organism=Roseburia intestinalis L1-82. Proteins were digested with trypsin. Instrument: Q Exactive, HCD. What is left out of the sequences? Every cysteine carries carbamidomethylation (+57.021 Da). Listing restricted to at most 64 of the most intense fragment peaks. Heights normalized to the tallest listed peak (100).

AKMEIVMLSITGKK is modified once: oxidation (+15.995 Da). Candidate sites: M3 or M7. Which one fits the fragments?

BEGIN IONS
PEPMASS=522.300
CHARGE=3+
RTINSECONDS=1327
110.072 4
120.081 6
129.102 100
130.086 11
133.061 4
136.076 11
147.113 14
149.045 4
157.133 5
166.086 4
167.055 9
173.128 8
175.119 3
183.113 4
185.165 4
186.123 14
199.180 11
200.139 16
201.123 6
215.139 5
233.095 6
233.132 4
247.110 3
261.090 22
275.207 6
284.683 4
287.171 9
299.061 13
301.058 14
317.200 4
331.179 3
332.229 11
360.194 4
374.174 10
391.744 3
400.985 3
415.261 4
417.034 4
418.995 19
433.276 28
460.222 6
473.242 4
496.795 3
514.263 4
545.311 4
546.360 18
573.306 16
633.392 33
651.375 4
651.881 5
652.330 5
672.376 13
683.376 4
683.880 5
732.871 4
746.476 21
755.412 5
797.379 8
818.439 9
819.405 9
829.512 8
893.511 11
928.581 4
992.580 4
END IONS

The site is M7, that is, AKMEIVM(+15.99)LSITGKK. Placement on M7 fits b5 at 573.306, b6 at 672.376 and y8 at 893.511; placement on M3 does not.

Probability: 0.99
Ions assigned: [(147.11, "y1"), (275.21, "y2"), (332.23, "y3"), (433.28, "y4"), (546.36, "y5"), (633.39, "y6"), (317.20, "y6++"), (746.48, "y7"), (893.51, "y8"), (992.58, "y9"), (496.80, "y9++"), (683.38, "y12++"), (200.14, "b2"), (331.18, "b3"), (460.22, "b4"), (573.31, "b5"), (672.38, "b6"), (819.41, "b7"), (129.10, "y1-H2O"), (130.09, "y1-NH3"), (415.26, "y4-H2O"), (829.51, "y8-CH4SO"), (928.58, "y9-CH4SO"), (651.38, "y12-CH4SO++"), (183.11, "b2-NH3"), (755.41, "b7-CH4SO"), (545.31, "a5"), (287.17, "internal-TGK"), (360.19, "internal-IVM(+15.99)"), (374.17, "internal-MEI"), (473.24, "internal-MEIV"), (651.88, "y12-CH4SO++ M+1"), (683.88, "y12++ M+1")]